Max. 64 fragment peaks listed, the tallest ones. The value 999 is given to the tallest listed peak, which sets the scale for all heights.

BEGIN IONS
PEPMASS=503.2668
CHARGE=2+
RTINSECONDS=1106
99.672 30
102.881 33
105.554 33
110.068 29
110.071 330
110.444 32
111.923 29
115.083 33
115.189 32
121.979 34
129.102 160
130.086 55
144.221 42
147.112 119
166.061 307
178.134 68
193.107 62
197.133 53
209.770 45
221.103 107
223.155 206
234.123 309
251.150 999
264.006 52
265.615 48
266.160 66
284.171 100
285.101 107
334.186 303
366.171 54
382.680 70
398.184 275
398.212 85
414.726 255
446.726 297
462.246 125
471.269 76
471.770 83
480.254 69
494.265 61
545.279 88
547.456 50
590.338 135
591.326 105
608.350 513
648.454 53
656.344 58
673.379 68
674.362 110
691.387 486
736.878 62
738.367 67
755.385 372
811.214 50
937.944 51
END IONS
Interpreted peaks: 110.071: H immonium, 129.102: y1-18, 130.086: y1-17, 147.112: y1, 223.155: a2, 251.150: b2, 266.160: y2-18, 284.171: y2, 285.101: HM(+15.99) internal, 334.186: b3-64, 398.184: b3, 398.212: y3, 414.726: y7-64^2, 446.726: y7^2, 462.246: PLNH internal, 471.269: p-64^2, 471.770: p-64^2 isotope, 494.265: p-18^2, 591.326: y5-17, 608.350: y5, 691.387: y6-64, 755.385: y6
Best candidate: LHM(+15.99)PLNHK [near certain]
Protein: Polynucleotide adenylyltransferase/metal dependent phosphohydrolase (Fjoh_4906, A5FA68) | Protein positions: 343-350 | Stretches of unproven order: P4-L5

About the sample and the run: The sample comes from Flavobacterium johnsoniae UW101. Recorded for this sample: strain: UW101; extract: SDS-PAGE gel bands, trypsin digest. Protein digestion was performed with trypsin. Instrument = Orbitrap Fusion Lumos.